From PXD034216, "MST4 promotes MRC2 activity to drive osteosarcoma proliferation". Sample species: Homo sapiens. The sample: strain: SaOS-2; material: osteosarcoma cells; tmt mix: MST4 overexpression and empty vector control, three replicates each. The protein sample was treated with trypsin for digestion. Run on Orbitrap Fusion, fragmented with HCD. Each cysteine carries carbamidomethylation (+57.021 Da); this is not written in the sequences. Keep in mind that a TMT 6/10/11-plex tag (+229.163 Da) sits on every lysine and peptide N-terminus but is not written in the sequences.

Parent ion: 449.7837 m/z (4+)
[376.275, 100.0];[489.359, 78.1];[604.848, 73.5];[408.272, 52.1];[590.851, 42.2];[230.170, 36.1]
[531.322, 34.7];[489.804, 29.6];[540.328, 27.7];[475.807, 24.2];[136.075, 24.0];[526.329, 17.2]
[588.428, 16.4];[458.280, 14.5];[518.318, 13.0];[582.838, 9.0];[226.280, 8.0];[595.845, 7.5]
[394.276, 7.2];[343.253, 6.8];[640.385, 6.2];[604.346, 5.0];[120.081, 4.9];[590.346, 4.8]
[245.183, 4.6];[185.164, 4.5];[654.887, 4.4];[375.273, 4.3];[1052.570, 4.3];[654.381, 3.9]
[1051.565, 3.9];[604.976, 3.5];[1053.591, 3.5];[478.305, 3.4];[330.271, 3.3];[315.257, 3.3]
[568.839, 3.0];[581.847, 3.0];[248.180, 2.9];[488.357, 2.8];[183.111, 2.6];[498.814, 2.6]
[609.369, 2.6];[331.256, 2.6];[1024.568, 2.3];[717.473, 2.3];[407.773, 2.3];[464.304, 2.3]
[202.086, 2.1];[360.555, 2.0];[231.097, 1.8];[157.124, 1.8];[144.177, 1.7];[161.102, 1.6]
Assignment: IDKYTEVLK - firm
Modified residues: only the fixed ones; Elemental formula: C75[13C]12H145N14[15N]3O22; Calculated monoisotopic mass: 1795.1064 Da; Precursor error: -0.4 ppm; Share of listed intensity explained: 71%; Bonds covered: 8 of 8; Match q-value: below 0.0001; Protein match: Large ribosomal subunit protein uL13 (RPL13A, P40429); Residues: 189-197; Taxon: Homo sapiens; Observed mass: 1795.106 Da; Residues whose order the peaks leave open: none
Assignments: 376.275 = y_1; 489.359 = y_2; 245.183 = y_2^2; 588.428 = y_3; 717.473 = y_4; 343.253 = b_1; 458.280 = b_2; 408.272 = b_3^2; 489.804 = b_4^2; 540.328 = b_5^2; 604.848 = b_6^2; 654.381 = b_7^2; 531.322 = b_5-H2O^2; 595.845 = b_6-H2O^2; 315.257 = a_1; 231.097 = internal-TE; 136.075 = Imm-Y; 230.170 = cleaved tag; 654.887 = b_7^2+i